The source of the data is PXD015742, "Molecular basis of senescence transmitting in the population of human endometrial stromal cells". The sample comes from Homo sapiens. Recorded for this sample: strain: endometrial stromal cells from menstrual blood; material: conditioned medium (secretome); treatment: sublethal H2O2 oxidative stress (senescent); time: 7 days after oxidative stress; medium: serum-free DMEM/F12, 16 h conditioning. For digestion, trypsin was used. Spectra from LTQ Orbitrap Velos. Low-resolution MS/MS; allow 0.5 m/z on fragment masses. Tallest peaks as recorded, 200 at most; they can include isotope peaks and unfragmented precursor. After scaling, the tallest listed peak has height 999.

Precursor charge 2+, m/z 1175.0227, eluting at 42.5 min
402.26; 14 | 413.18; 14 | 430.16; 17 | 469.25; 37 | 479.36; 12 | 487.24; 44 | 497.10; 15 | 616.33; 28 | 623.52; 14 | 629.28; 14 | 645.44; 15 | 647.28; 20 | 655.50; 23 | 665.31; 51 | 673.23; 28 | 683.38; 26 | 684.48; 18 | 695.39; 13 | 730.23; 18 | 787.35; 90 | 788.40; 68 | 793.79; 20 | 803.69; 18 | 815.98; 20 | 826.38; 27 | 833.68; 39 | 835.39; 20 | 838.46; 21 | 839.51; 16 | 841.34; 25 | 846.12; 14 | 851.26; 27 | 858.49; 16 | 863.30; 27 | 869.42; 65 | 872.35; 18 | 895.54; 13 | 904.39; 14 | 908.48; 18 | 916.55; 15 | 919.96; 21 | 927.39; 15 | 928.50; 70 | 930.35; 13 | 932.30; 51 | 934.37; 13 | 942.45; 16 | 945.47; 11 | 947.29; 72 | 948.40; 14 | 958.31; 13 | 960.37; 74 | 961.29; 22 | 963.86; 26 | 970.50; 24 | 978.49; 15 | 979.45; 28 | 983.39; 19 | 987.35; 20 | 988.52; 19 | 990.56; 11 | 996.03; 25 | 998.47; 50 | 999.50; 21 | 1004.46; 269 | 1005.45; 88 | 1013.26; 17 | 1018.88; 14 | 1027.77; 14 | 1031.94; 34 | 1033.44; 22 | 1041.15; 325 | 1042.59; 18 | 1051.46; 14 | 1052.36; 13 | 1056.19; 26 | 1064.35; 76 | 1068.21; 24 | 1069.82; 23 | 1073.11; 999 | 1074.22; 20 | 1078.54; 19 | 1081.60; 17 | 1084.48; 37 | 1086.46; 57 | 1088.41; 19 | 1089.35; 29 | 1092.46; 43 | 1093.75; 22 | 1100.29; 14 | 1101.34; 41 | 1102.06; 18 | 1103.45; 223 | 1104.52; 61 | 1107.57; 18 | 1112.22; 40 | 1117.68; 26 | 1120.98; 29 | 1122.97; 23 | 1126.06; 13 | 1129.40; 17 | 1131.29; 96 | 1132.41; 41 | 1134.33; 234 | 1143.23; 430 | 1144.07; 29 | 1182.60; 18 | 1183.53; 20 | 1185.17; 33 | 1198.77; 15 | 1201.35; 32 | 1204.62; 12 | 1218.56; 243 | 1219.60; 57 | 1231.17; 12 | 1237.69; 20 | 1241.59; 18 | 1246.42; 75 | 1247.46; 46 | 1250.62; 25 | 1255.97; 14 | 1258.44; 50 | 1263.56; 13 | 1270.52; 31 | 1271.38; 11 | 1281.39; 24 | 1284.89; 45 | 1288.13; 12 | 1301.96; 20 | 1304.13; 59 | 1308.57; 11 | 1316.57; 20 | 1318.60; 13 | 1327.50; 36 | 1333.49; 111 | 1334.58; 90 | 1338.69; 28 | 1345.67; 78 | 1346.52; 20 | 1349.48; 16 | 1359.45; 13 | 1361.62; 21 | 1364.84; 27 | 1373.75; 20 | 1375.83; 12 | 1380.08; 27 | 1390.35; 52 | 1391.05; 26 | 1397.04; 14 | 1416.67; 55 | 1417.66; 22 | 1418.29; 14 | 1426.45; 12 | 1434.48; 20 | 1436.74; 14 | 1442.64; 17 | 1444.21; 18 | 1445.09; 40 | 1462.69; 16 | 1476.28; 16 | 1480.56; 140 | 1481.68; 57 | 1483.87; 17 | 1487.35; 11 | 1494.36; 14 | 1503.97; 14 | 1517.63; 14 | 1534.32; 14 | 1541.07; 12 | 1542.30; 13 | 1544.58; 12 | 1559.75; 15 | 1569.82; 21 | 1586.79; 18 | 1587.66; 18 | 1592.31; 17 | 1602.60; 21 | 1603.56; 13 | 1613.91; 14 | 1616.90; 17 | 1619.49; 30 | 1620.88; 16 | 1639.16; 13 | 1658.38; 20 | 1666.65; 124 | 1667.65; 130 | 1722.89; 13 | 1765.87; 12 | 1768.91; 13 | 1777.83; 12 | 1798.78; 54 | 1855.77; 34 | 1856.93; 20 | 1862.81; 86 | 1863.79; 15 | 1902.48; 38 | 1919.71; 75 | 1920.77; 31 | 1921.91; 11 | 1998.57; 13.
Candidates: {"FGPGAGPVWM(ox)DDVGC(cam)GGGEQALR": "99%"}
Elemental formula: C100H149N29O33S2
Calculated monoisotopic mass: 2348.0314 Da
Precursor error: -0.2 ppm
Explained intensity: 46%
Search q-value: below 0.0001
Taxon: Homo sapiens
Measured neutral mass: 2348.031 Da
Peak annotations: y5 616.33, y6 673.23, y8 787.35, y9 947.29, y10 1004.46, y11 1103.45, y12 1218.56, y13 1333.49, y14 1480.56, y15 1666.65, y17 1862.81, y18 1919.71, y18(2+) 960.37, y21(2+) 1073.11, b8 683.38, b9 869.42, b11 1131.29, b12 1246.42, b13 1345.67, y11-NH3 1086.46, y13-NH3 1316.57, b8-H2O 665.31, b10-H2O 998.47, b13-H2O 1327.50, a9 841.34, y9+i 948.40, b10-H2O+i 999.50, y10+i 1005.45, y11+i 1104.52, b11+i 1132.41, y12+i 1219.60, b12+i 1247.46, y13+i 1334.58, b13+i 1346.52, y14+i 1481.68, y15+i 1667.65, y17+i 1863.79, y18+i 1920.77